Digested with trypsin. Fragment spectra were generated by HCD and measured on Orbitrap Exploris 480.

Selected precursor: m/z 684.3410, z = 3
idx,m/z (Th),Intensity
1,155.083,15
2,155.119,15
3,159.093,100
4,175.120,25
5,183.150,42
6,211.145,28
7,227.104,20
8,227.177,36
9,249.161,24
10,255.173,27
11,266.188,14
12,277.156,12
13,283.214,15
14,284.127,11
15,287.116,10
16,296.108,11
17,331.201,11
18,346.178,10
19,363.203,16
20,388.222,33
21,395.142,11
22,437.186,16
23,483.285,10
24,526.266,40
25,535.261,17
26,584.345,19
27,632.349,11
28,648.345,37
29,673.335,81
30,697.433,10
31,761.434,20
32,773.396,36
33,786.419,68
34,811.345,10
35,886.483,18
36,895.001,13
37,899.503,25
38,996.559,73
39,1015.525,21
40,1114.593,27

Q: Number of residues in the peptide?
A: Its length is 17 residues.

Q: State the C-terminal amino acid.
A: Arginine, symbol R.

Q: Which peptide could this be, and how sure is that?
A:
1) YLC(+57.02)YATGPEPLLFYSTR (confidence 0.99)

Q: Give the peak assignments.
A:
m/z 175.12: y1
m/z 249.16: a2
m/z 277.16: b2
m/z 284.13: internal-GPE
m/z 346.18: y3-NH3
m/z 363.20: y3
m/z 395.14: internal-C(+57.02)YA
m/z 437.19: b3
m/z 526.27: y4
m/z 673.34: y5
m/z 786.42: y6
m/z 811.35: b7-H2O
m/z 899.50: y7
m/z 996.56: y8